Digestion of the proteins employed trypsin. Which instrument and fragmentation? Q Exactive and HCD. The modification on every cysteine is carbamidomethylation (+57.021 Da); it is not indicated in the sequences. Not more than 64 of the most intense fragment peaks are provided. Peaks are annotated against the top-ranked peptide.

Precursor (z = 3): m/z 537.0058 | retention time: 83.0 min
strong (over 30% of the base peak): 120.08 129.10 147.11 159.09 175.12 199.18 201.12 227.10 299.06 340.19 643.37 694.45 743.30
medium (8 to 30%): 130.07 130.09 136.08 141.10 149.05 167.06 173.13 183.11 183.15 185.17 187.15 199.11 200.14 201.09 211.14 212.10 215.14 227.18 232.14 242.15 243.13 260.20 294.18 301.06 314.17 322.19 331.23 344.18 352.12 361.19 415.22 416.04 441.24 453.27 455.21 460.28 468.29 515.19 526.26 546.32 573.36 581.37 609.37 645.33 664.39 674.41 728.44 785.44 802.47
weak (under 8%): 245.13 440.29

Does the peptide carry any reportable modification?
Negative.

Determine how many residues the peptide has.
It contains 14 residues.

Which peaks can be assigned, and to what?
147.11 is y1 +K, 260.20 is y2 +I, 331.23 is y3 +A, 460.28 is y4 +E, 573.36 is y5 +I, 674.41 is y6 +T, 802.47 is y7 +Q, 227.18 is b2 +IL, 581.37 is b5 +KPE, 694.45 is b6 +I, 129.10 is y1-H2O, 130.09 is y1-NH3, 785.44 is y7-NH3, 199.18 is a2, 314.17 is int(IEA), 340.19 is int(PEI), 344.18 is int(TIE), 415.22 is int(TIEA), 453.27 is int(PEII), 468.29 is int(LKPE)

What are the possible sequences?
ILKPEIIQTIEAIK, almost certain

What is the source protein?
MotA/TolQ/ExbB proton channel family protein (exbB, Q1PWB7, Kuenenia stuttgartiensis), residues 37 to 50.